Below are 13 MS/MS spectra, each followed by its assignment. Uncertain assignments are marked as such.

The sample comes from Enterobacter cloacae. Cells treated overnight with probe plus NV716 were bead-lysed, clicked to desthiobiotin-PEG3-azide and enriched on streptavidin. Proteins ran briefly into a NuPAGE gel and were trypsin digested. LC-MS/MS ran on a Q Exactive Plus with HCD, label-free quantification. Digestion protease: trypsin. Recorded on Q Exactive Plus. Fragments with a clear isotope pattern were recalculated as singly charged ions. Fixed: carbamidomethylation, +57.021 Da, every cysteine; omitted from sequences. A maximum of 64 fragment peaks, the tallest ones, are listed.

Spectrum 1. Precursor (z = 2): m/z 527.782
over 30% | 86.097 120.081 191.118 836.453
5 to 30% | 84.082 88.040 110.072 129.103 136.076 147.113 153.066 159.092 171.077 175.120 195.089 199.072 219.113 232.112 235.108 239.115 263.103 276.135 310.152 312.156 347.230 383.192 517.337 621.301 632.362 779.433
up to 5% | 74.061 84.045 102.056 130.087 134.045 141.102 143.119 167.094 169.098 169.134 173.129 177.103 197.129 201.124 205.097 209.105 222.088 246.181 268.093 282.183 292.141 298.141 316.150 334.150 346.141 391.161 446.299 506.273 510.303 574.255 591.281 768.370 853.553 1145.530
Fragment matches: y(1) 147.113, y(2) 246.181, y(3) 347.230, y(4) 446.299, y(5) 517.337, y(6) 632.362, y(7) 779.433, y(8) 836.453, b(2) 219.113, b(3) 276.135, y(1)-H2O 129.103, y(1)-NH3 130.087, a(2) 191.118, int. VT-CO 173.129, int. FG-CO 177.103, int. VT 201.124, int. FG 205.097, int. FD-CO 235.108, int. FD 263.103, int. GFDA 391.161, immonium T 74.061, immonium K-NH3 84.082, immonium D 88.040, immonium F 120.081
Matches:
#1 AFGFDAVTVK	high
Elemental formula: C50H75N11O14
Bonds covered: 8 of 9
Taxon: Enterobacter cloacae
Order not fixed by the main ion series: A1-F2

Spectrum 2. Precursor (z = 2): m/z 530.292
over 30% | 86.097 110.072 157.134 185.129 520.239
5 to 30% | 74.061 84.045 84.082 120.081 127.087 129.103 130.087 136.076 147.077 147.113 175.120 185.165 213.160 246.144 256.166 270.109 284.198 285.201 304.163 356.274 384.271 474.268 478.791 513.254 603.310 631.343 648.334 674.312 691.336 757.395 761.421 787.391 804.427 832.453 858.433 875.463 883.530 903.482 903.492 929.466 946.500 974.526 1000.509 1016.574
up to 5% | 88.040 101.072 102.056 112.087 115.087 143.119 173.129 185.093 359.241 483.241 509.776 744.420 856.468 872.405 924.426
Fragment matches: y(1) 147.113, y(6) 691.336, y(7) 804.427, y(8) 875.463, b(2) 185.129, b(3) 256.166, y(1)-H2O 129.103, y(1)-NH3 130.087, y(6)-NH3 674.312, y(7)-NH3 787.391, y(8)-NH3 858.433, a(2) 157.134, immonium T 74.061, immonium K-NH3 84.082, immonium L/I 86.097, immonium D 88.040, immonium R-NH3 112.087
Matches:
#1 ALALTDDRGK	very high
Elemental formula: C44H78N14O16
Bonds covered: 4 of 9
Taxon: Enterobacter cloacae
Order not fixed by the main ion series: A1-L2, T5-G9

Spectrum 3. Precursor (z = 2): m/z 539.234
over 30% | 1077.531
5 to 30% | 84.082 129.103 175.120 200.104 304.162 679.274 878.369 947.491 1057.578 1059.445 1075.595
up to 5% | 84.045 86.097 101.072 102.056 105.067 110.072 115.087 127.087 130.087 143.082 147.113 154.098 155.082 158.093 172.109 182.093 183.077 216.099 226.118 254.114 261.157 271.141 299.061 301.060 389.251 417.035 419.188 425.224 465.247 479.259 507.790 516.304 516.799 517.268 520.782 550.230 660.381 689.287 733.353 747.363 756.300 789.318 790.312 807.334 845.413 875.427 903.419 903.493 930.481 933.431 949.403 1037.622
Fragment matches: y(1) 175.120, y(2) 304.162, y(3) 419.188, y(4) 550.230, y(5) 679.274, y(6) 807.334, y(7) 878.369, y(8) 949.403, b(2) 200.104, b(3) 271.141, y(1)-NH3 158.093, y(6)-H2O 789.318, y(6)-NH3 790.312, b(2)-H2O 182.093, b(2)-NH3 183.077, b(3)-NH3 254.114, b(7)-H2O 756.300, a(1) 101.072, a(2) 172.109, immonium E-H2O 84.045, immonium E 102.056
Matches:
#1 QAAQEMDER	very high
Elemental formula: C41H68N14O18S
Bonds covered: 8 of 8
Taxon: Enterobacter cloacae
Order not fixed by the main ion series: none

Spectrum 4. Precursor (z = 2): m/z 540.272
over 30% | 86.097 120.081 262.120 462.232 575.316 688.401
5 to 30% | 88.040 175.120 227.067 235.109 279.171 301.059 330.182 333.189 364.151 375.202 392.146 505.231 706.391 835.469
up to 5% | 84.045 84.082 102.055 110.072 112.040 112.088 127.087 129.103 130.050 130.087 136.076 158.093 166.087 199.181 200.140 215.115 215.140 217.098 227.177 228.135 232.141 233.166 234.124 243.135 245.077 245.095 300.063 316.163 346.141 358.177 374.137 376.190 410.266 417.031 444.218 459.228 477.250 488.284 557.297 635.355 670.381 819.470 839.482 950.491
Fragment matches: y(1) 175.120, y(2) 232.141, y(3) 333.189, y(4) 462.232, y(5) 575.316, y(6) 688.401, y(7) 835.469, y(8) 950.491, b(1) 130.050, b(2) 245.077, b(3) 392.146, b(4) 505.231, y(1)-NH3 158.093, y(2)-NH3 215.115, y(3)-NH3 316.163, y(4)-H2O 444.218, b(2)-H2O 227.067, b(3)-H2O 374.137, a(1) 102.055, a(3) 364.151, int. LL-CO 199.181, int. LE-CO 215.140, int. LL 227.177, int. LE 243.135, int. DFL 376.190, immonium E-H2O 84.045, immonium L/I 86.097, immonium D 88.040, immonium R-NH3 112.088, immonium F 120.081
Matches:
#1 [Acetyl]-SDFLLETGR	very high
Elemental formula: C47H74N12O17
Bonds covered: 8 of 8
Order not fixed by the main ion series: none

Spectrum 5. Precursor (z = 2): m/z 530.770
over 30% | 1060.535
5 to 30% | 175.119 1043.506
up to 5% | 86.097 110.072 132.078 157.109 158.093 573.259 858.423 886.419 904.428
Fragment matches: y(1) 175.119, y(7) 904.428, b(4) 573.259, b(7) 886.419, y(1)-H2O 157.109, y(1)-NH3 158.093, a(7) 858.423, precursor 1060.535, immonium L/I 86.097
Matches:
#1 RQCQLAER	moderate
#2 RCQQVVDR	very low
More than one sequence is compatible with the scan.

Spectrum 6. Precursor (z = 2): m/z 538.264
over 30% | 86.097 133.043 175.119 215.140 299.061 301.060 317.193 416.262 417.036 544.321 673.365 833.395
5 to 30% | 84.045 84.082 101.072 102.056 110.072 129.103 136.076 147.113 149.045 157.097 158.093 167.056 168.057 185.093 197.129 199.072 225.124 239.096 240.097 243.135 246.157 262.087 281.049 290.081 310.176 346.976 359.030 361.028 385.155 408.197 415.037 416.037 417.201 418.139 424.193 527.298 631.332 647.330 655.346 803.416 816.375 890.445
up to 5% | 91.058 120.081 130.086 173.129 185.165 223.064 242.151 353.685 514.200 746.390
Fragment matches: y(1) 175.119, y(2) 246.157, y(3) 317.193, y(4) 416.262, y(5) 544.321, y(6) 673.365, y(7) 833.395, y(7) 2+ 417.201, b(2) 243.135, y(1)-NH3 158.093, y(5)-NH3 527.298, y(7)-NH3 816.375, y(7)-H2O 2+ 408.197, b(2)-H2O 225.124, b(3)-H2O 385.155, b(4)-H2O 514.200, a(1) 102.056, a(2) 215.140, int. VAA 242.151, int. CE-CO 262.087, int. CE 290.081, int. CEQ 418.139, immonium E-H2O 84.045, immonium L/I 86.097, immonium Q 101.072, immonium C(cam) 133.043
Matches:
#1 ELCEQVAAR	very high
Elemental formula: C43H74N14O16S
Bonds covered: 7 of 8
Order not fixed by the main ion series: E1-L2

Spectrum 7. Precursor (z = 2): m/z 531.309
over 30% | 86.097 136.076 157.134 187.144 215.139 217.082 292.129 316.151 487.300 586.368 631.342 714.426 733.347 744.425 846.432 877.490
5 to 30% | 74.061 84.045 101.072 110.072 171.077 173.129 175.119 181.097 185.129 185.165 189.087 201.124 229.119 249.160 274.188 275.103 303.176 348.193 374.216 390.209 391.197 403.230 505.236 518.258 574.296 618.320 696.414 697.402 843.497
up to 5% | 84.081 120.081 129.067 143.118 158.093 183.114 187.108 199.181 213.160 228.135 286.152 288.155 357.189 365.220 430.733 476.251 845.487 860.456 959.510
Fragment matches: y(1) 175.119, y(2) 303.176, y(3) 374.216, y(4) 487.300, y(5) 586.368, y(6) 714.426, y(7) 877.490, b(2) 185.129, b(3) 348.193, b(4) 476.251, y(1)-NH3 158.093, y(2)-NH3 286.152, y(3)-NH3 357.189, y(6)-NH3 697.402, y(7)-NH3 860.456, y(7)-NH3 2+ 430.733, a(2) 157.134, int. VL-CO 185.165, int. VL 213.160, int. QV 228.135, int. YQ 292.129, int. YQV 391.197, immonium Q-NH3 84.045, immonium L/I 86.097, immonium Q 101.072, immonium Y 136.076
Matches:
#1 ALYQVLAQR	very high
Elemental formula: C48H80N14O13
Bonds covered: 7 of 8
Taxon: Enterobacter cloacae
Order not fixed by the main ion series: A1-L2

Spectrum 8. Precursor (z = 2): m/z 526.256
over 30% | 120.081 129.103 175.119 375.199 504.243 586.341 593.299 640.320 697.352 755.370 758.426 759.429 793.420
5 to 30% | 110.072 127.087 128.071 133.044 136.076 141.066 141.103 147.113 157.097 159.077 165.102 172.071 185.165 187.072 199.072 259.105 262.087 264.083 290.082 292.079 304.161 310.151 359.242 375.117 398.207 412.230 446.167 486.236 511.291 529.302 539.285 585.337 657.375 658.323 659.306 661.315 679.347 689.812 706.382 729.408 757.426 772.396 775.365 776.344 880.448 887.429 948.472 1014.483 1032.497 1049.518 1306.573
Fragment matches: y(1) 147.113, y(5) 593.299, y(6) 706.382, y(7) 793.420, y(8) 880.448, b(2) 172.071, b(3) 259.105, y(1)-H2O 129.103, y(5)-CH4SO 529.302
Matches:
#1 NGSSLGEM[Oxidation]IK	high
Elemental formula: C42H74N12O17S
Bonds covered: 5 of 9
Order not fixed by the main ion series: N1-G2, G6-I9

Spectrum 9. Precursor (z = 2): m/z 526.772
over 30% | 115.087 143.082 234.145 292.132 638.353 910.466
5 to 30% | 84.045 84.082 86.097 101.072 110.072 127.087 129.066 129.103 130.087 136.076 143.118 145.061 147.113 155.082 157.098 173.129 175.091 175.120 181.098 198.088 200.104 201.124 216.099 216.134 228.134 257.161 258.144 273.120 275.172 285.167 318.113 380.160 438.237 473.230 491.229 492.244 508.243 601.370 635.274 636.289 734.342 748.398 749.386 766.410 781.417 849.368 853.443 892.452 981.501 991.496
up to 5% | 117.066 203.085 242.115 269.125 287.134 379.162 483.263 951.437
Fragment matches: y(1) 147.113, y(2) 275.172, y(3) 438.237, y(5) 638.353, y(6) 766.410, y(7) 853.443, y(8) 910.466, y(9) 981.501, b(2) 143.082, b(3) 200.104, b(4) 287.134, y(1)-H2O 129.103, y(1)-NH3 130.087, y(2)-H2O 257.161, y(2)-NH3 258.144, y(4)-NH3 508.243, y(6)-H2O 748.398, y(6)-NH3 749.386, y(8)-H2O 892.452, b(4)-H2O 269.125, a(2) 115.087, int. GS-CO 117.066, int. AG 129.066, int. GS 145.061, int. LS-CO 173.129, int. SQ-H2O 198.088, int. LS 201.124, int. SQ 216.099, int. GSQ 273.120, int. YQ 292.132, int. SYQ 379.162, int. QLSY 492.244, immonium Q-NH3 84.045, immonium K-NH3 84.082, immonium L/I 86.097, immonium Q 101.072, immonium Y 136.076
Matches:
#1 AAGSQLSYQK	very high
Elemental formula: C45H73N13O16
Bonds covered: 8 of 9
Order not fixed by the main ion series: L6-S7

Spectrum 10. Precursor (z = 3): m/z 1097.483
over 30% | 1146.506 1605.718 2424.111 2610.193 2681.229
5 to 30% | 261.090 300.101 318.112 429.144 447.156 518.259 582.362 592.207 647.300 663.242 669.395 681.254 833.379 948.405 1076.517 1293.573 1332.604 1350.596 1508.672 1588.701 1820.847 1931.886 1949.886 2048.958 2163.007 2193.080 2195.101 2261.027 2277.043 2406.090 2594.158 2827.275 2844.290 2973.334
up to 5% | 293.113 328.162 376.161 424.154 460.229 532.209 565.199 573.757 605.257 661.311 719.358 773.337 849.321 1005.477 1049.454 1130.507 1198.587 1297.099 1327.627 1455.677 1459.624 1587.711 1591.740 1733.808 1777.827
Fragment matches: y(4) 518.259, y(5) 647.300, y(6) 833.379, y(7) 948.405, y(8) 1049.454, y(9) 1146.506, y(9) 2+ 573.757, y(10) 1293.573, y(11) 1350.596, y(13) 1508.672, y(14) 1605.718, y(15) 1733.808, y(16) 1820.847, y(17) 1949.886, y(18) 2048.958, y(19) 2163.007, y(20) 2277.043, y(21) 2424.111, y(22) 2610.193, y(23) 2681.229, y(24) 2844.290, y(25) 2973.334, b(3) 318.112, b(4) 447.156, b(6) 681.254, y(14)-H2O 1587.711, y(14)-NH3 1588.701, y(17)-H2O 1931.886, y(20)-NH3 2+ 1130.507, y(21)-H2O 2406.090, y(24)-NH3 2827.275, b(3)-H2O 300.101, b(4)-H2O 429.144, b(5)-H2O 592.207, b(6)-H2O 663.242, b(7)-H2O 849.321, int. ME 261.090, int. EY 293.113, int. NNV 328.162, int. FNN 376.161, int. MEY 424.154
Matches:
#1 EGMEYAWFNNVESKPGTGFPTDWENQEK	very high
Elemental formula: C147H204N36O49S
Bonds covered: 21 of 27
Taxon: Enterobacter cloacae
Order not fixed by the main ion series: E1-M3, G16-T17, N25-K28

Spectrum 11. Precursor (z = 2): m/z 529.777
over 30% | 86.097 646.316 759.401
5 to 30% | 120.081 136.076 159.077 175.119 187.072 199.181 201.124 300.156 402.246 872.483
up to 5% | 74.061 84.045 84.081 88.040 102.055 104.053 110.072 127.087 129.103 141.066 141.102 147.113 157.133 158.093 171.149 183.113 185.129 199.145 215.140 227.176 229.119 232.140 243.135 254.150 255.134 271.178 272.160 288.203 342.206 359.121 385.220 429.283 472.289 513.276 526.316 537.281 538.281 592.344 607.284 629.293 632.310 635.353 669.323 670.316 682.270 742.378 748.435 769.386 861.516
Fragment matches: y(1) 175.119, y(2) 288.203, y(3) 402.246, y(5) 646.316, y(6) 759.401, y(7) 872.483, b(2) 187.072, b(3) 300.156, y(1)-NH3 158.093, y(2)-NH3 271.178, y(3)-NH3 385.220, y(4)-H2O 513.276, y(5)-NH3 629.293, y(6)-NH3 742.378, a(1) 88.040, a(2) 159.077, a(3) 272.160, int. AI-CO 157.133, int. AI 185.129, int. IL-CO 199.181, int. LD-CO 201.124, int. IL 227.176, int. LD 229.119, int. DEN 359.121, immonium E-H2O 84.045, immonium L/I 86.097, immonium E 102.055
Matches:
#1 DAILDENIR	very high
Elemental formula: C44H75N13O17
Bonds covered: 6 of 8
Taxon: Enterobacter cloacae
Order not fixed by the main ion series: D1-A2, D5-E6

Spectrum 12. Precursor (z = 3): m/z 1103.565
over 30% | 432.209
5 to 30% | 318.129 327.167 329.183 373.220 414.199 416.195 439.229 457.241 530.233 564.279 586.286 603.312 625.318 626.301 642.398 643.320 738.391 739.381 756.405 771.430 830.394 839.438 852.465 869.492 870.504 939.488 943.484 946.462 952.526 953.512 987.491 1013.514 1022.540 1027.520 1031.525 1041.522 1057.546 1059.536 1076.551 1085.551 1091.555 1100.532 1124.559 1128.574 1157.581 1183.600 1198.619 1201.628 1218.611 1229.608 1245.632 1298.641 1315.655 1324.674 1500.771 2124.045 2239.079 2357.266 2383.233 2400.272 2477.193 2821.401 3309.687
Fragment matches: y(3) 373.220, y(6) 642.398, y(7) 771.430, y(8) 870.504, y(22) 2+ 1183.600, b(7) 830.394, b(8) 943.484, b(10) 1128.574
Matches:
#1 DVLMEEIIANYHANAQDAEVVLVEGLVPTR	low

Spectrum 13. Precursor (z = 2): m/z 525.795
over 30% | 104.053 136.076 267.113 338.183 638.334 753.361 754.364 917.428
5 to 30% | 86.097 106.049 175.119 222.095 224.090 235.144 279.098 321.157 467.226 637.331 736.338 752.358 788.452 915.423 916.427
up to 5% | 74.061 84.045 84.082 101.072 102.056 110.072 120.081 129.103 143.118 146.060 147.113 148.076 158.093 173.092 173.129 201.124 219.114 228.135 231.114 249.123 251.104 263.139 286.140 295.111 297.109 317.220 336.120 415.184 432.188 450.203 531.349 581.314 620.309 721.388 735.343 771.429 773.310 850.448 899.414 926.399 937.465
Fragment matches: y(1) 147.113, y(3) 317.220, y(5) 531.349, y(7) 788.452, b(2) 263.139, y(1)-H2O 129.103, y(7)-NH3 771.429, a(2) 235.144, immonium T 74.061, immonium E-H2O 84.045, immonium K-NH3 84.082, immonium L/I 86.097, immonium Q 101.072, immonium E 102.056, immonium Y 136.076
Matches:
#1 YVQETLGLK	high
Elemental formula: C48H79N11O15
Bonds covered: 4 of 8
Order not fixed by the main ion series: Y1-V2, Q3-E4, T5-L6, G7-L8